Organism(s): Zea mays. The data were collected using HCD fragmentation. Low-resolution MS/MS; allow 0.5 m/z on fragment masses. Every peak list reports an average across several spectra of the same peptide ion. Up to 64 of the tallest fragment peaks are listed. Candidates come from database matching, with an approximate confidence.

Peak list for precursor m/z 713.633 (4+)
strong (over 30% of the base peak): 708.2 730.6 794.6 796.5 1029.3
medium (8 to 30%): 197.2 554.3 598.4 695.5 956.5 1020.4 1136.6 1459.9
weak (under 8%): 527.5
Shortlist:
1. KPSLQQIPEDQKPVPVAHEVSPYHK (90%)
Modifications: none; Calculated mass: 2850.5028 Da; Bonds covered: 6 of 24
Annotated peaks:
527.5: y4-NH3
554.3: b5
708.2: b19+++
730.6: y6 or y13++
794.6: y14++
1020.4: y18-H2O++ or y18-NH3++
1029.3: y18++
1136.6: b10
1459.9: y13